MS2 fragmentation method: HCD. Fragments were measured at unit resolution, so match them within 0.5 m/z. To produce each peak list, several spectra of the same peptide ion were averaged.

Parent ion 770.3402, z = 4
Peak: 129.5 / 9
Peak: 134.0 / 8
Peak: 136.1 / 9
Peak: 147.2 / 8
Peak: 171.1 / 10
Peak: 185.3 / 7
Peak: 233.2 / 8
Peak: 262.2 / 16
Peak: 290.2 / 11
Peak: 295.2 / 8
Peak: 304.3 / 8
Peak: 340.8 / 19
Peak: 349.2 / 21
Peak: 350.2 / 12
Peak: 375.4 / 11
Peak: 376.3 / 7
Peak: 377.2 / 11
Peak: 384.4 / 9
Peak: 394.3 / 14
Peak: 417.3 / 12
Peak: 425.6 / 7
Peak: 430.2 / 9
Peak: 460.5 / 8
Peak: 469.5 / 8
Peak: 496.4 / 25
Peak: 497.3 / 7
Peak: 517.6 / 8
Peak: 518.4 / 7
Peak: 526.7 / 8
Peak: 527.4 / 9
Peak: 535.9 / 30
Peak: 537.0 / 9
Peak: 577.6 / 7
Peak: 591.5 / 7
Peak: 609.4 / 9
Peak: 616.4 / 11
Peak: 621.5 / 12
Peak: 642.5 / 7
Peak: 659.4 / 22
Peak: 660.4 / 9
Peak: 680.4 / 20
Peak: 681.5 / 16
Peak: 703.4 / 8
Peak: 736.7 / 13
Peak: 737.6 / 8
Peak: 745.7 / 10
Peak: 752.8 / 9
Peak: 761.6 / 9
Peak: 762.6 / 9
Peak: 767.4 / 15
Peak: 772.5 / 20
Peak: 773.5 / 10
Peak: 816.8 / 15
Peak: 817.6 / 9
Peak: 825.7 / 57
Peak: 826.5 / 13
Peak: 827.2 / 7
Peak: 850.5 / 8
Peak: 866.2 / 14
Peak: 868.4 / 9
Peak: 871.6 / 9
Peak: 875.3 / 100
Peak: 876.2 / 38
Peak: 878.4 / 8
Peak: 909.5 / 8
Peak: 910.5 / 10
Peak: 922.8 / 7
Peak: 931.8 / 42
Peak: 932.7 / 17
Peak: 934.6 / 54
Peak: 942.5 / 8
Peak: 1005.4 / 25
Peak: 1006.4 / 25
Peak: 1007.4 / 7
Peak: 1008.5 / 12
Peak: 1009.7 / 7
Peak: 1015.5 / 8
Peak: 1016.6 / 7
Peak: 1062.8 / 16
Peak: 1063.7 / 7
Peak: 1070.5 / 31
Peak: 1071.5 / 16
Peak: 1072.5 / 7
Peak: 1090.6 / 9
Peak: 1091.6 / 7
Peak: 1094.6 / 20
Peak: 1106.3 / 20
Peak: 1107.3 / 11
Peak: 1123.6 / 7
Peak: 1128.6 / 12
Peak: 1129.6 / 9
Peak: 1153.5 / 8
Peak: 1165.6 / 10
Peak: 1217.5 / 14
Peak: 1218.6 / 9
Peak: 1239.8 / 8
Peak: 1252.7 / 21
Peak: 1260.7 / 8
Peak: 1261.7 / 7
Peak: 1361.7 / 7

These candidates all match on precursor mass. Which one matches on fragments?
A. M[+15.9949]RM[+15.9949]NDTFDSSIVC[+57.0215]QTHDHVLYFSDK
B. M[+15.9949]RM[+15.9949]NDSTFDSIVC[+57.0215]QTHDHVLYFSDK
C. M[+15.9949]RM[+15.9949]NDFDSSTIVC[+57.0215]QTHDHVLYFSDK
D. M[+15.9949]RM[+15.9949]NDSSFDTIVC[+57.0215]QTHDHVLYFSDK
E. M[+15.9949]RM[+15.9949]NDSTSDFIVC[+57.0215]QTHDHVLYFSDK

E fits best. Compare the matched b and y ions: 28 for A, 34 for B, 30 for C, 30 for D and 36 for E.

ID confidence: very high
Peak assignments: 147.2 = y1, 262.2 = y2, 349.2 = y3, 496.4 = y4, 659.4 = y5, 772.5 = y6, 871.6 = y7, 1008.5 = y8, 1123.6 = y9, 1260.7 = y10, 1361.7 = y11, 745.7 = y12^2+, 825.7 = y13^2+, 875.3 = y14^2+, 931.8 = y15^2+, 1005.4 = y16^2+, 1062.8 = y17^2+, 1106.3 = y18^2+, 304.3 = b2, 680.4 = b5, 340.8 = b5^2+, 767.4 = b6, 384.4 = b6^2+, 868.4 = b7, 1070.5 = b9, 535.9 = b9^2+, 1217.5 = b10, 609.4 = b10^2+, 642.5 = y5-17, 850.5 = b14-18^2+ or b7-18, 136.1 = imm. Y, 497.3 = y4 isotope, 660.4 = y5 isotope, 773.5 = y6 isotope, 1009.7 = y8 isotope, 1071.5 = b9 isotope, 1218.6 = b10 isotope, 1261.7 = y10 isotope